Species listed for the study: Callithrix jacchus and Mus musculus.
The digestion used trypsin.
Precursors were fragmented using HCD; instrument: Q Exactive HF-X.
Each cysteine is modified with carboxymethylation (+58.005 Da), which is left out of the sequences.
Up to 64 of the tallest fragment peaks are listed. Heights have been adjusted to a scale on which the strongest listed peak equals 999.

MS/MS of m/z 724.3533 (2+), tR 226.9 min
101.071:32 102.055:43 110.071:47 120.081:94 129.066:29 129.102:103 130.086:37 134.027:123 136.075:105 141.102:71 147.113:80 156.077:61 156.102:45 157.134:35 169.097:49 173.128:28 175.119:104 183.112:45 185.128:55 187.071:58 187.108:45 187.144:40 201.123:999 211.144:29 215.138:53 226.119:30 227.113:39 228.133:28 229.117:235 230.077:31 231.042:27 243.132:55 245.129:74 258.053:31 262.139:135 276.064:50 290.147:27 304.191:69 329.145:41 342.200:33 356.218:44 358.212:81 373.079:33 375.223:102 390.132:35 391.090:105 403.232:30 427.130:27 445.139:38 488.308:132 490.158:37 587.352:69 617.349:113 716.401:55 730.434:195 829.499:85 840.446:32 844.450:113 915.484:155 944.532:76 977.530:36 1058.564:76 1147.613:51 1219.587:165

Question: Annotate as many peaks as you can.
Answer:
| m/z | ion |
|---|---|
| 147.113 | y(1) +K |
| 262.139 | y(2) +D |
| 375.223 | y(3) +L |
| 488.308 | y(4) +L |
| 617.349 | y(5) +E |
| 730.434 | y(6) +L |
| 829.499 | y(7) +V |
| 944.532 | y(8) +D |
| 1058.564 | y(9) +N |
| 1219.587 | y(10) +C |
| 229.117 | b(2) +DI |
| 390.132 | b(3) +C |
| 129.102 | y(1)-H2O |
| 130.086 | y(1)-NH3 |
| 201.123 | a(2) |
| 215.138 | int. LE-CO |
| 230.077 | int. ND |
| 243.132 | int. LE |
| 276.064 | int. CN |
| 329.145 | int. NDV |
| 342.200 | int. VLE |
| 356.218 | int. LEL |
| 391.090 | int. CND |
| 490.158 | int. CNDV |
| 102.055 | imm. E |

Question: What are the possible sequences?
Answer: DICNDVLELLDK
Confidence: secure

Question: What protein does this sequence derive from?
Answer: 14-3-3 protein beta/alpha (Ywhab, Q9CQV8, Mus musculus), residues 94 to 105 (not unique: other genes encoding it, 2).

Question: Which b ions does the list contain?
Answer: b2 and b3.

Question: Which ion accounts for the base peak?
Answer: Peak m/z 201.123 -> a(2): the first 2 residues (DI), charge 1+, minus CO.